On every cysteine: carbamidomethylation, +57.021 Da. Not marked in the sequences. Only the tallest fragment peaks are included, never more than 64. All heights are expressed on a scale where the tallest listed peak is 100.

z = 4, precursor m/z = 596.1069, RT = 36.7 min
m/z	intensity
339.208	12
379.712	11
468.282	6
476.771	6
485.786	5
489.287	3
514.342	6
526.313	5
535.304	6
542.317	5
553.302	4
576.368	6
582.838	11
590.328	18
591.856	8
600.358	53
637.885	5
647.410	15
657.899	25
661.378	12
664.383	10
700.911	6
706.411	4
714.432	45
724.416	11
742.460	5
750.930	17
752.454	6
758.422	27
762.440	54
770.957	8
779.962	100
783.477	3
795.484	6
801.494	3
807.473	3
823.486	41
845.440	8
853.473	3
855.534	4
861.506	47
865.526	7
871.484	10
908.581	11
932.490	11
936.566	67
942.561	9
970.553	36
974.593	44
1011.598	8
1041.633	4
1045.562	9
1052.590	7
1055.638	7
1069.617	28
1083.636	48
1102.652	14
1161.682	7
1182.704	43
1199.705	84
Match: VFANLRPATVLPQLVDASTLKK
Posterior probability: 0.90
Molecular formula: C109H185N29O30; Precursor error: +6.0 ppm; Backbone bonds with an ion: 9 of 21; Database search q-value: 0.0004; Neutral mass: 2380.398 Da; Order taken from the database: V1-T9, S18-K22
Peak annotations: b(9)-H2O(2+) at 476.771, b(9)(2+) at 485.786, b(10)-H2O(2+) at 526.313, int(PQLVD) at 553.302, y(5) at 576.368, b(11)(2+) at 591.856, y(11)(2+) at 600.358, y(6) at 647.410, y(7) at 762.440, y(15)-H2O(2+) at 783.477, b(15)-H2O(2+) at 801.494, y(8) at 861.506, a(9) at 942.561, b(9) at 970.553, y(9) at 974.593, b(10)-NH3 at 1052.590, b(10) at 1069.617, y(10) at 1102.652, b(11) at 1182.704, y(11) at 1199.705

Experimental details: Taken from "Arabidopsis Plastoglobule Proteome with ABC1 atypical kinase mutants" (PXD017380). Derived from Arabidopsis thaliana. Protease: trypsin. Acquisition was done on Q Exactive.